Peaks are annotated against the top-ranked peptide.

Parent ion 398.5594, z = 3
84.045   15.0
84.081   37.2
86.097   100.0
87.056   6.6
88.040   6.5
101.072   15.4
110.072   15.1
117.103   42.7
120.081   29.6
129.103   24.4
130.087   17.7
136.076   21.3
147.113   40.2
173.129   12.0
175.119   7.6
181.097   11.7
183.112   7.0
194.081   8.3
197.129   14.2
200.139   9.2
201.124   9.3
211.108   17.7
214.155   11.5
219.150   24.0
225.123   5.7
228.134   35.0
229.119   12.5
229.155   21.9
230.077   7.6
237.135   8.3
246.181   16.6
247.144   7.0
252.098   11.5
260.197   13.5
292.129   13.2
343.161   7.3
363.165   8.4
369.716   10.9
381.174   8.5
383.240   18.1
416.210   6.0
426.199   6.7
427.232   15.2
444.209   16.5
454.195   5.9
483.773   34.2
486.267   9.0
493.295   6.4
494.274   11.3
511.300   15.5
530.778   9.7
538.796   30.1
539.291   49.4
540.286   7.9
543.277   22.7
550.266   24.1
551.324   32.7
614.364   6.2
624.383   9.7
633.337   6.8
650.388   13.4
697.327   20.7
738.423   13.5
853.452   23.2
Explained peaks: 147.113 (y_1 +K), 246.181 (y_2 +V), 383.240 (y_3 +H), 511.300 (y_4 +Q), 624.383 (y_5 +L), 738.423 (y_6 +N), 369.716 (y_6++), 853.452 (y_7 +D), 427.232 (y_7++), 483.773 (y_8++ +L), 228.134 (b_2 +VQ), 129.103 (y_1-H2O), 130.087 (y_1-NH3), 229.155 (y_2-NH3), 494.274 (y_4-NH3), 538.796 (y_9-H2O++), 539.291 (y_9-NH3++), 211.108 (b_2-NH3), 200.139 (a_2), 201.124 (int(LD-CO)), 229.119 (int(LD)), 230.077 (int(DN)), 237.135 (int(HV)), 343.161 (int(LDN)), 84.045 (Imm-Q-NH3), 84.081 (Imm-K-NH3), 86.097 (Imm-L/I), 87.056 (Imm-N), 88.040 (Imm-D), 101.072 (Imm-Q), 110.072 (Imm-H)
Best candidate: VQLDNLQHVK - secure
Elemental formula: C52H88N16O16; Calculated mass: 1192.6564 Da; Matched intensity: 59%; Stretches of unproven order: V1-Q2

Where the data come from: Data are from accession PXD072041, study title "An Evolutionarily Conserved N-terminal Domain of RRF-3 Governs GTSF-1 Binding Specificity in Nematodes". Species in the dataset: Caenorhabditis briggsae and Pristionchus pacificus. The study tests whether the nematode GTSF-1 binds the RNA-dependent RNA polymerase RRF-3, rather than PIWI, across nematode species, and maps the binding domain. Immunoprecipitation with mass spectrometry of GTSF-1 from gravid adult lysates of C. briggsae and P. pacificus was compared with rabbit IgG control pull-downs or gtsf-1 deletion animals, with 4 biological replicates. Recorded for this sample: material: whole animals (gravid adults); genotype: wild type; treatment: IgG control (rabbit IgG); time: adult; extract: immunoprecipitation. Cleavage enzyme: trypsin. Mass spectrometer: Q Exactive Plus. Fragmentation method: HCD.